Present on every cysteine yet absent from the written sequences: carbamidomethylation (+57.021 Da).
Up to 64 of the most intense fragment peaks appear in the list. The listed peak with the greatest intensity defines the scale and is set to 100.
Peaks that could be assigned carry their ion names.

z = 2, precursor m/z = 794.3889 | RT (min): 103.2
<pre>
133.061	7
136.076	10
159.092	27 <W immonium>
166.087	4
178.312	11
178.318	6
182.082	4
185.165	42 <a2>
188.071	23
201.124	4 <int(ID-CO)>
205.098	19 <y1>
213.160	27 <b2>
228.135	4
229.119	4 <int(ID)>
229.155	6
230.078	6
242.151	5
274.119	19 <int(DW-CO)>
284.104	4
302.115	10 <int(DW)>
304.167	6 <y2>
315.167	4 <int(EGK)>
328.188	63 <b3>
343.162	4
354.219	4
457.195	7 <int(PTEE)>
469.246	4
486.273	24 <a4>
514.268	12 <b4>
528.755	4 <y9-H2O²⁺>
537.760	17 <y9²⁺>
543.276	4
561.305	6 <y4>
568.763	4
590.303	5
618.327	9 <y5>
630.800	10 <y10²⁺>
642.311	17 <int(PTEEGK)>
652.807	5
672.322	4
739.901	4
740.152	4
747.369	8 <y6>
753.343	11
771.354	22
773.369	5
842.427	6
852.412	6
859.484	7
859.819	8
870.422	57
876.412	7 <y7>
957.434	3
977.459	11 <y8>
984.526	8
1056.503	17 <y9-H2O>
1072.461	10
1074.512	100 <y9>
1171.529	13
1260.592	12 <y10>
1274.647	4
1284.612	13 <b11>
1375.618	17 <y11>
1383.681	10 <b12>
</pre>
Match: VIDWPTEEGKEVW
Conf.: high
Not ruled out: none
Modifications: none; Formula: C74H106N16O23; Precursor error: +1.0 ppm; Explained intensity: 64%; Precursor neutral mass: 1586.763 Da

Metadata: This one is from Homo sapiens. Sample conditions: method: Orbitrap Fusion Lumos, chymotrypsin digest, EThcD. The protease here was chymotrypsin. Fragmentation type: HCD.